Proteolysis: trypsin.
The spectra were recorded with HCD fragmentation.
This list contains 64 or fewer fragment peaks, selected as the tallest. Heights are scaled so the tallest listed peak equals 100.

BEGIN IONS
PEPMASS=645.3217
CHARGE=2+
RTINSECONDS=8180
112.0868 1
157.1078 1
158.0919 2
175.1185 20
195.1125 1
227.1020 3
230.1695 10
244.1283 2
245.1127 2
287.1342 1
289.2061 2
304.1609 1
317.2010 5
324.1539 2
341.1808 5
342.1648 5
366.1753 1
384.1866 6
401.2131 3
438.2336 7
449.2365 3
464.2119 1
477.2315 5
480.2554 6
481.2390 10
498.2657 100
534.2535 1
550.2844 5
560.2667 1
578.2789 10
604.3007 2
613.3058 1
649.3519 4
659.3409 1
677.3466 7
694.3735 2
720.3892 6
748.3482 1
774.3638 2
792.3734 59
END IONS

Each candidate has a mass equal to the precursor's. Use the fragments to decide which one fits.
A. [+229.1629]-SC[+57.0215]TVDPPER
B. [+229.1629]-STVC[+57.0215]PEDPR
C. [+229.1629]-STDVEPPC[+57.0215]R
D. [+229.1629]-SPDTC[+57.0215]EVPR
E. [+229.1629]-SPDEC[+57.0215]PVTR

A
How many b and y ions does each candidate match? 9 for A, 4 for B, 2 for C, 2 for D and 2 for E.

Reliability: 0.99
Explained peaks:
498.2657: y4
792.3734: b5
175.1185: y1
230.1695: cleaved tag
578.2789: b3
481.2390: y4-NH3
677.3466: b4
480.2554: y4-H2O
384.1866: y3-NH3
317.2010: b1
477.2315: b2
550.2844: a3
649.3519: a4
401.2131: y3
227.1020: PE internal
449.2365: a2
324.1539: PPE internal
774.3638: b5-H2O
158.0919: y1-NH3
289.2061: a1
287.1342: y2-NH3
304.1609: y2
195.1125: PP internal
157.1078: y1-H2O
112.0868: immonium R-NH3
560.2667: b3-H2O
659.3409: b4-H2O